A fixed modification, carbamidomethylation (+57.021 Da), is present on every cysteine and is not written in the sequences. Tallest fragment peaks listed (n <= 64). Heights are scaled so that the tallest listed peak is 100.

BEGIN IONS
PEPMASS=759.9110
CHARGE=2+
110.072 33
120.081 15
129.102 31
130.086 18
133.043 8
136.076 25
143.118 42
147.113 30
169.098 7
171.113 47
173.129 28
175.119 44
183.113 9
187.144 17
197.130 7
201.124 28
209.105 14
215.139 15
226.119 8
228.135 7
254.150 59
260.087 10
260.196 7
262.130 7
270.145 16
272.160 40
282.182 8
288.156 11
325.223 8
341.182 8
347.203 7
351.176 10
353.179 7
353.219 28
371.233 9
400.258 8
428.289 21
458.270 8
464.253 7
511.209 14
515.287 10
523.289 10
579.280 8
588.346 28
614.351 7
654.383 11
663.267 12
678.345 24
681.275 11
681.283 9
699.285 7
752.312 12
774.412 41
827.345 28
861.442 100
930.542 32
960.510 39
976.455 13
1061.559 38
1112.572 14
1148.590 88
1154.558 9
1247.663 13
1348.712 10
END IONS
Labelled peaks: 175.119: y1 | 347.203: y3 | 588.346: y6 | 774.412: y8 | 861.442: y9 | 960.510: y10 | 1061.559: y11 | 1148.590: y12 | 1247.663: y13 | 1348.712: y14 | 171.113: b2 | 272.160: b3 | 371.233: b4 | 254.150: b3-H2O | 353.219: b4-H2O | 143.118: a2 | 173.129: VT-CO internal | 183.113: VT-H2O internal | 187.144: LT-CO internal | 197.130: LT-H2O internal | 201.124: VT internal | 215.139: LT internal | 270.145: TVS-H2O internal | 288.156: TVS internal
Ranking:
#1 AVTVSTVSGEGALTAR: confident, 99%
Molecular formula: C63H111N19O24
Calculated monoisotopic mass: 1517.8049 Da
Error: +1.7 ppm
Explained intensity: 59%
From protein: type I protein arginine methyltransferase (LOC118277099, A0A2H1V0N7)
Protein positions: 7-22
Protein's organism: Spodoptera frugiperda
Residues the ladder does not order: A1-V2, G9-E10, G11-L13, T14-A15

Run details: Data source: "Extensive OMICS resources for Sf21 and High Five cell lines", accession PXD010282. Organisms in this study: Spodoptera frugiperda and Trichoplusia ni. Conditions of this sample: strain: Sf21; material: cells; extract: tryptic peptides, high pH reversed-phase prefractionated; method: MaxQuant Andromeda peak list, HCD FTMS. Protein cleavage by trypsin. Fragment m/z values are singly charged equivalents where a charge could be assigned, and as recorded otherwise.